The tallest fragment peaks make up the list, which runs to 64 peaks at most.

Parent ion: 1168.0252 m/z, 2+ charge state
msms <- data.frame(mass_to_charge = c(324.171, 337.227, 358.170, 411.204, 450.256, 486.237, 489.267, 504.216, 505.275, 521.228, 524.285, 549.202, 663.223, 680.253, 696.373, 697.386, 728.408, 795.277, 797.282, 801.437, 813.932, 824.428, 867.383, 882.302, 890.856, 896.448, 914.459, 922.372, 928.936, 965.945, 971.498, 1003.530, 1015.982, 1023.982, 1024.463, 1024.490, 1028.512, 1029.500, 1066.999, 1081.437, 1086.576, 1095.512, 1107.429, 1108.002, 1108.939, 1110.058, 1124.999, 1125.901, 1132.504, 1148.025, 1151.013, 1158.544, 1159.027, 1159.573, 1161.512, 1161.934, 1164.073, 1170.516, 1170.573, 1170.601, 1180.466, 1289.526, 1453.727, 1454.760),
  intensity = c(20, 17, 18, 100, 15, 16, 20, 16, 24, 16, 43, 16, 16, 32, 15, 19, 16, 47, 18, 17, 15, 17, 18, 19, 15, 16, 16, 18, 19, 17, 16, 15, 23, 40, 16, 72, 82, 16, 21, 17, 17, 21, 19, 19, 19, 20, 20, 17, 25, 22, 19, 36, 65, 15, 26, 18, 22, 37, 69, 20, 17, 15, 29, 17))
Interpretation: C[Propionamide]NPYMDSPQSIGFQATISAPH
Estimated probability: 0.99
Molecular formula: C101H151N27O33S2
Theoretical neutral mass: 2334.0409 Da
Intensity explained: 42%
Observed mass: 2334.036 Da
Termini: one end was not made by the enzyme
Residues whose order the peaks leave open: C1-N2, P3-Y4, P8-Q9, S10-I11, A15-T16, A19-H21
Ions assigned:
324.171: y3
411.204: y4
524.285: y5
549.202: b4
663.223: b5-17
680.253: b5
696.373: y7
795.277: b6
824.428: y8
882.302: b7
971.498: y9
1023.982: y19^2+
1024.490: y19^2+ isotope
1028.512: y10
1107.429: b9
1159.027: p-18^2+
1289.526: b11-18
1453.727: y14

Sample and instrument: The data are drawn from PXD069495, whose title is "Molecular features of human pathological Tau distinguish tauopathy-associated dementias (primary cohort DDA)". The biological material was derived from Homo sapiens. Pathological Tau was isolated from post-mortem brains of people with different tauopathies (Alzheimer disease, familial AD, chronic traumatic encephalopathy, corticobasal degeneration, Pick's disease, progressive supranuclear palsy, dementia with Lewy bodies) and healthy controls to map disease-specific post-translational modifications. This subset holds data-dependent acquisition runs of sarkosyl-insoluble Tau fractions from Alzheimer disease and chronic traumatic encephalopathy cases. Conditions of this sample: material: cerebral cortex; clinical group: chronic traumatic encephalopathy; extract: sarkosyl-insoluble fraction. Digested with trypsin. Source instrument: timsTOF Pro.